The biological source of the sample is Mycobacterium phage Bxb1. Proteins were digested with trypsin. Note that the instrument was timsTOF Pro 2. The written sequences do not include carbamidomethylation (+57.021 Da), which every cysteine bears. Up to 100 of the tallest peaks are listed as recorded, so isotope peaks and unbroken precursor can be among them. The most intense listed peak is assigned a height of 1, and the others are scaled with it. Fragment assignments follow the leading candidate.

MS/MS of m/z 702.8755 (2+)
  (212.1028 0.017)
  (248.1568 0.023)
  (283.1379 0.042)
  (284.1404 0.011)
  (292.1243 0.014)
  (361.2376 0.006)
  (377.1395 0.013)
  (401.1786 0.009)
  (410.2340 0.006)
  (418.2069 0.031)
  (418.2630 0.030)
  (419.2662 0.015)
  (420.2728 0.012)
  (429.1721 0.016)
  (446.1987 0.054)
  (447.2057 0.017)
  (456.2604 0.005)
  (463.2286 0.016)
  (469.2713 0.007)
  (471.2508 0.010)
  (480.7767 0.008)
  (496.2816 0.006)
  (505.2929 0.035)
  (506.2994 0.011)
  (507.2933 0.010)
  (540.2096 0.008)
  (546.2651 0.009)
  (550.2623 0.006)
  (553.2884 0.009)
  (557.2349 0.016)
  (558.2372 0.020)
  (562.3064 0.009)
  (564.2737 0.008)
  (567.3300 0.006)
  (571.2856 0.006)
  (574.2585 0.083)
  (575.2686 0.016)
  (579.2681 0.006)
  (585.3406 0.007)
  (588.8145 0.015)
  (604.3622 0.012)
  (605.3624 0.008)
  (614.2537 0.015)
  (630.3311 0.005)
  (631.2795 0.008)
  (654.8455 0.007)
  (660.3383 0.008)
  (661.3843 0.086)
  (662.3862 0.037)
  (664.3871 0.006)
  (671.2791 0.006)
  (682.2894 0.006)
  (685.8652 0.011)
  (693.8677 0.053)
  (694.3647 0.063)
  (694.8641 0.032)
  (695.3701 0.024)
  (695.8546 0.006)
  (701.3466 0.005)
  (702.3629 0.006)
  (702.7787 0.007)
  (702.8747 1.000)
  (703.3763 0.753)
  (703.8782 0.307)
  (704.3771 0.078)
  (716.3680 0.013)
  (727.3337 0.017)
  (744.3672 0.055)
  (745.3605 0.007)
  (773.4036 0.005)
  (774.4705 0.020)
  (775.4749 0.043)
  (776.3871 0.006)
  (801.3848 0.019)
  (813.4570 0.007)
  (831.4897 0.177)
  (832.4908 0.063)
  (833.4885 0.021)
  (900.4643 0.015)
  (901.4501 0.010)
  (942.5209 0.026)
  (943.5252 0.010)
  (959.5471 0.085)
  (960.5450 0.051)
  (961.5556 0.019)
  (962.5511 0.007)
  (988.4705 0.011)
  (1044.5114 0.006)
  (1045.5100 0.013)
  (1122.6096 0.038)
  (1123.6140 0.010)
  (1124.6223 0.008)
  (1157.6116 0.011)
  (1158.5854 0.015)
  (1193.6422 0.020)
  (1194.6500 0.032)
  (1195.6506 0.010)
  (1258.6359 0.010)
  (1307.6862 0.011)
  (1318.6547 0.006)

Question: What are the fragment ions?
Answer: 702.8747 = parent++; 703.3763 = parent++ 13C; 703.8782 = parent++ 13C2; 831.4897 = y(9); 661.3843 = y(7); 959.5471 = y(10); 574.2585 = b(5); 704.3771 = parent++ 13C3; 832.4908 = y(9) 13C; 694.3647 = parent-NH3++; 744.3672 = b(7); 446.1987 = b(4); 693.8677 = parent-H2O++; 960.5450 = y(10) 13C; 283.1379 = b(3); 1122.6096 = y(11); 662.3862 = y(7) 13C; 505.2929 = y(5); 694.8641 = parent-NH3++ 13C; 418.2069 = a(4); 418.2630 = y(4); 942.5209 = y(10)-NH3; 695.3701 = parent-NH3++ 13C2; 248.1568 = y(2); 833.4885 = y(9) 13C2; 1193.6422 = y(12); 774.4705 = y(8); 961.5556 = y(10) 13C2; 801.3848 = b(8); 212.1028 = b(2); 727.3337 = b(7)-NH3; 447.2057 = b(4) 13C; 429.1721 = b(4)-NH3; 557.2349 = b(5)-NH3; 419.2662 = y(4) 13C; 900.4643 = b(9); 588.8145 = y(12)-NH3++; 614.2537 = b(6)-NH3; 716.3680 = a(7); 604.3622 = y(6); 1307.6862 = y(13); 506.2994 = y(5) 13C; 284.1404 = b(3) 13C; 943.5252 = y(10)-NH3 13C; 1258.6359 = b(13); 1123.6140 = y(11) 13C; 553.2884 = y(11)-NH3++; 546.2651 = a(5); 631.2795 = b(6); 1124.6223 = y(11) 13C2; 605.3624 = y(6) 13C; 962.5511 = y(10) 13C3; 361.2376 = y(3); 1044.5114 = b(11)

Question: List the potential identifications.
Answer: PNAYQGLGVSGLTK (firm)

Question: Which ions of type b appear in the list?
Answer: b2, b3, b4, b5, b6, b7, b8, b9, b11 and b13.

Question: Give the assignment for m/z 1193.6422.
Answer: At m/z 1193.6422 the ion is y(12), which denotes the last 12 residues (AYQGLGVSGLTK), charge 1+.

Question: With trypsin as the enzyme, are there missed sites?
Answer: It has none.

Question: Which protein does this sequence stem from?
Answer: Major capsid protein (14, Q9B0A7), residues 154 to 167.